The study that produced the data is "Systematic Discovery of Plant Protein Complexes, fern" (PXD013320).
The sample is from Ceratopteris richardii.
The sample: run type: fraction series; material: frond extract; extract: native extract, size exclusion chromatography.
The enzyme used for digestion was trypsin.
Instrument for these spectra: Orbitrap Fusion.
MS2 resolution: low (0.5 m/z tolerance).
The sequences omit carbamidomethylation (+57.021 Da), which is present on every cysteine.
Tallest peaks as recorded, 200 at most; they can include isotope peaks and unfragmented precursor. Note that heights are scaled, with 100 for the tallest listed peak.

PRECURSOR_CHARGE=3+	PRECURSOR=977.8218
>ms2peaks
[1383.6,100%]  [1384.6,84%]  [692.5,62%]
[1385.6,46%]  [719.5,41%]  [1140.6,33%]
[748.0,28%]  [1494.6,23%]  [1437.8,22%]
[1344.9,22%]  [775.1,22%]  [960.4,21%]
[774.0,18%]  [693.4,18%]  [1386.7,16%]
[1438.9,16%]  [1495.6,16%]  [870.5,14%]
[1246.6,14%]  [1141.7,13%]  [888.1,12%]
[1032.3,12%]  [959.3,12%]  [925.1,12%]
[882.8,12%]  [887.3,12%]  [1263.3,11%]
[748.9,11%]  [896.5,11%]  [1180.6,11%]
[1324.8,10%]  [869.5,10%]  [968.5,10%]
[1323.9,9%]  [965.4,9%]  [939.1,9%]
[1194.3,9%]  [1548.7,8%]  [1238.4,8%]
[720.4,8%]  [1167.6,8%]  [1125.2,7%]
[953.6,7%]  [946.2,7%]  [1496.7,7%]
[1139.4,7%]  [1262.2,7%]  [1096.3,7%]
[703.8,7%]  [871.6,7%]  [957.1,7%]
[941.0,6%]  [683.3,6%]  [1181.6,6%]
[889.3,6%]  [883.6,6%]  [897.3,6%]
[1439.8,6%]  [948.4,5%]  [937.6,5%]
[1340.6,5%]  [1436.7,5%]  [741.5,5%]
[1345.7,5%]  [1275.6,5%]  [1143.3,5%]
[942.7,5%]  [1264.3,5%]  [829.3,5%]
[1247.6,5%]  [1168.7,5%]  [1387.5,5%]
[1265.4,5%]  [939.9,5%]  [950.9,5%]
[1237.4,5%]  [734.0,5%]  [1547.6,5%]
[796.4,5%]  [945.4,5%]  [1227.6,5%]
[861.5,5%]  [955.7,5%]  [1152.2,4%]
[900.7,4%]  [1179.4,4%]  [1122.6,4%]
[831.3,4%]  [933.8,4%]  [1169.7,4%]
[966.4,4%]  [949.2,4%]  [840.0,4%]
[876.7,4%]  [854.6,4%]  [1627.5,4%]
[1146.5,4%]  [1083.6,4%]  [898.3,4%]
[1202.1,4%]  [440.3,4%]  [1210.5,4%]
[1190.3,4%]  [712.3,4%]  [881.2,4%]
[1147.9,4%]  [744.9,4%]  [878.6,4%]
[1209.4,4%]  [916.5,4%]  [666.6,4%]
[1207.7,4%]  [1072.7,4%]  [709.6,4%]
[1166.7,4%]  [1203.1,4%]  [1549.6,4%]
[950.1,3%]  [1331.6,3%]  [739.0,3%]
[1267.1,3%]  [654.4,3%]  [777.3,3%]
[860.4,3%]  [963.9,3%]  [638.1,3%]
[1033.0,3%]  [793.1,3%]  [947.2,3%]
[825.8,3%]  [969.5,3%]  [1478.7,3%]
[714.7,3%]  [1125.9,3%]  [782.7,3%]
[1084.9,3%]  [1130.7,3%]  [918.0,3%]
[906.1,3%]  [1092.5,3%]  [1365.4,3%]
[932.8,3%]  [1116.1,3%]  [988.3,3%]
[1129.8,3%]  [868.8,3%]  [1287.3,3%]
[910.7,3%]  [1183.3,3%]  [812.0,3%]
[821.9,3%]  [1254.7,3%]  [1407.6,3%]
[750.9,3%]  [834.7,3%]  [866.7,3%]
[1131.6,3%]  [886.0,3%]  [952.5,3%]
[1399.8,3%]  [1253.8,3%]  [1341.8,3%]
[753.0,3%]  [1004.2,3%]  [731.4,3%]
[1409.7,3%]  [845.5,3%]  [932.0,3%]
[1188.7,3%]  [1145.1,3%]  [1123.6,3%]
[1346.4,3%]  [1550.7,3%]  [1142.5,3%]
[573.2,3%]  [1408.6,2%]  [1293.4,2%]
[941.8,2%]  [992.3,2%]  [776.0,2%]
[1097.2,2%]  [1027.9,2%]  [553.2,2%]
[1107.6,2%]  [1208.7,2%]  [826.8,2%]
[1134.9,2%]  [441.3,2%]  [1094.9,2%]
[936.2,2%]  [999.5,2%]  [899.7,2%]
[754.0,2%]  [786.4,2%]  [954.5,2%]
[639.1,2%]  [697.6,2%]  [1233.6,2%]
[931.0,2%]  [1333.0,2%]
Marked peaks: y_14^2 719.5; y_11 1140.6; b_13^2 748.0; b_13 1494.6; y_14 1437.8; b_25^2 1344.9; y_14+i 1438.9; b_13+i 1495.6; b_23^2 or a_11 1246.6; y_11+i 1141.7; b_19^2 1032.3; b_17^2 925.1; y_24^3 882.8; b_16-H2O^2 887.3; b_16^2 896.5; y_8 869.5; y_9 968.5; y_24^2 1323.9; b_6 683.3; y_7 741.5; y_10 1083.6; y_4 440.3; b_12 1331.6; y_6 654.4; y_9+i 969.5; y_12 1253.8
Matches: {"N(+0.98)GIPYHPLHDEGYPSIGDVQSTLPVPK": "moderate, 75%"}
Measured neutral mass: 2930.444 Da